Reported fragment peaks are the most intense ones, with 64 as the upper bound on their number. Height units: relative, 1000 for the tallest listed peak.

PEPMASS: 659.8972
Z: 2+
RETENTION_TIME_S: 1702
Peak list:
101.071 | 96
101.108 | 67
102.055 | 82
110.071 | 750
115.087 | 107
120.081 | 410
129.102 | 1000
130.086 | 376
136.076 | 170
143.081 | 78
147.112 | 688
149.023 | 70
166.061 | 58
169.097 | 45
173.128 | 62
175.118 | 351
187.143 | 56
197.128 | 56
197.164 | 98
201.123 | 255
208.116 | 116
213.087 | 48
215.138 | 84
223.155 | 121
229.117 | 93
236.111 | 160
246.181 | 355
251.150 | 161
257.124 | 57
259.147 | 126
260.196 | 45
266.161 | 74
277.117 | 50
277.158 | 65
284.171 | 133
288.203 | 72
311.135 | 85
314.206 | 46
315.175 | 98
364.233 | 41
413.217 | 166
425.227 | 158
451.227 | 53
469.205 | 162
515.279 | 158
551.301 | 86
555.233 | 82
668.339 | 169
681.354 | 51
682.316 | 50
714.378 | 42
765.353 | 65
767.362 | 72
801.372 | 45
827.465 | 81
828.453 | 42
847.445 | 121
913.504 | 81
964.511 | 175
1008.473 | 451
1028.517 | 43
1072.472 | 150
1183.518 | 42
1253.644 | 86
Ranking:
1) KIIHLESTLHK [high]
Modifications: none
Calculated monoisotopic mass: 1317.7769 Da
Intensity explained: 37%
Cleavages seen: 5 of 10
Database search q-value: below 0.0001
Measured neutral mass: 1317.780 Da
Interpreted peaks:
101.108 → a1
102.055 → immonium E
110.071 → immonium H
129.102 → y1-H2O
130.086 → y1-NH3
147.112 → y1
266.161 → y2-H2O
284.171 → y2
364.233 → int(IIH)
714.378 → y6
827.465 → y7
964.511 → y8

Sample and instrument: organism=Schistosoma mansoni. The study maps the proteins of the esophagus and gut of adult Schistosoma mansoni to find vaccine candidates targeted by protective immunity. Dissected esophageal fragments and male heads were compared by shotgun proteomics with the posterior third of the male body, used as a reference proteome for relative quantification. Proteins were cut into peptides with trypsin.